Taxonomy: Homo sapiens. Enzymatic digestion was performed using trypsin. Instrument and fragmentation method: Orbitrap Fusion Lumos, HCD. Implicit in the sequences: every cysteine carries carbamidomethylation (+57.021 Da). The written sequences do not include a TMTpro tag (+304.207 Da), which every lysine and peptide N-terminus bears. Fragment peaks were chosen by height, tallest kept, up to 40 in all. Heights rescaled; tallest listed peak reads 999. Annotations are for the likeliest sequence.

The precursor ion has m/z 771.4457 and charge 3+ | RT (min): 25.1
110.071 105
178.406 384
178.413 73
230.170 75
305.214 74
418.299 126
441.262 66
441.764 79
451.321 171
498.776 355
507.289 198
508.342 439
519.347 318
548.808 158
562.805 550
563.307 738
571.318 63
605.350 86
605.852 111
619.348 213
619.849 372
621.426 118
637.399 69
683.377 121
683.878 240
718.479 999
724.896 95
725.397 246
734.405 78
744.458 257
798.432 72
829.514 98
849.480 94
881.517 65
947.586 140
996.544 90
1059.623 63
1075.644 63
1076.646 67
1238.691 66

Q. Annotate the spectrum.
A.
451.32 y1
508.34 y2
621.43 y3
718.48 y4
947.59 y6
1075.64 y7
418.30 b1
519.35 b2
744.46 b4
881.52 b5
441.26 b5++
996.54 b6
498.78 b6++
562.81 b7++
619.35 b8++
683.38 b9++
829.51 y5-NH3
724.90 b10-H2O++
110.07 Imm-H
305.21 cleaved tag
563.31 b7++ isotope
1076.65 y7 isotope

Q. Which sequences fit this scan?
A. LTPQHDQIQTQPLGK
Estimated confidence: 99%

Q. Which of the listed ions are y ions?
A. y1, y2, y3, y4, y6 and y7.

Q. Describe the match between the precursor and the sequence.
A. That is an error of +0.3 ppm, since the calculated m/z is 771.4455.